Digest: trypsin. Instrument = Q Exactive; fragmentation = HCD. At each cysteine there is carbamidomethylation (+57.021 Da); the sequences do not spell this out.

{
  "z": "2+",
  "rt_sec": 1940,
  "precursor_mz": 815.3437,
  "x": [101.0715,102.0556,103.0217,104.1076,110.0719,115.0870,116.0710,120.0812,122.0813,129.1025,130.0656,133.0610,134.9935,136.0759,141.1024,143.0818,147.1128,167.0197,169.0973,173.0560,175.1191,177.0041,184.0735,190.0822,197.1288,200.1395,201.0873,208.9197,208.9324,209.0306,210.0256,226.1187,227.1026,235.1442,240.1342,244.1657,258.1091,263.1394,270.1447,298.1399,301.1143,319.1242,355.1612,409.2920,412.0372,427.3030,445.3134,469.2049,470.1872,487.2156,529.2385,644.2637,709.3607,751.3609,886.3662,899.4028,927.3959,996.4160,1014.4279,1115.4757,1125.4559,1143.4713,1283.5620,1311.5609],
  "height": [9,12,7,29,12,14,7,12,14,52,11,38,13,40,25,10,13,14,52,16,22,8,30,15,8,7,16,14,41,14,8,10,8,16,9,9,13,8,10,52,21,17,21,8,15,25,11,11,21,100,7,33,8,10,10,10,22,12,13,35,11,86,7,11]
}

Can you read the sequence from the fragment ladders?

Charge 2+ and m/z 815.3437 put the neutral mass of the precursor at 1628.673 Da.

y series, reading in from the C-terminus, initial value water plus a proton (19.018):
y1 133.0610: +114.0432 = N
y2 190.0822: +57.0212 = G
y3 319.1242: +129.0420 = E
y5 487.2156: +168.0914 = a gap, perhaps A + P
Gap from the last y ion to MH+: 1142.46 = a gap that this step does not resolve

b ladder (N-terminus first), start = proton (1.007):
b2 143.0818: +142.0745 = a gap consistent with A + A
b3 258.1091: +115.0273 = D
b5 529.2385: +271.1294 = a gap, perhaps D + R
b6 644.2637: +115.0252 = D
b8 927.3959: +283.1322 = a gap, perhaps P + W
b9 1014.4279: +87.0320 = S
b10 1143.4713: +129.0434 = E
b12 1311.5609: +168.0896 = a gap, perhaps A + P
MH+ minus water minus the last b ion: 300.11 = a gap, perhaps H + Y, or N + W

Putting the steps together: [gap 142.0745]D[gap 271.1294]D[gap 283.1322]SE[gap 168.0896]EGN. This is not a full sequence.

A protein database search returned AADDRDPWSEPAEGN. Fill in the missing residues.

142.0745 = AA (calculated 142.074)
271.1294 = DR (calculated 271.128)
283.1322 = PW (calculated 283.132)
168.0896 = PA (calculated 168.090)
Its calculated mass is 1628.670 Da, and the precursor gives 1628.673.

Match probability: 0.99
Assignments: y1 at 133.0610, y2 at 190.0822, y3 at 319.1242, y5 at 487.2156, b2 at 143.0818, b3 at 258.1091, b5 at 529.2385, b6 at 644.2637, b8 at 927.3959, b9 at 1014.4279, b10 at 1143.4713, b12 at 1311.5609, y2-NH3 at 173.0560, y3-H2O at 301.1143, y5-H2O at 469.2049, y5-NH3 at 470.1872, b9-H2O at 996.4160, b10-H2O at 1125.4559, a2 at 115.0870, a8 at 899.4028, a10 at 1115.4757, a12 at 1283.5620, int EPA at 298.1399, int PAEG at 355.1612, Imm-E at 102.0556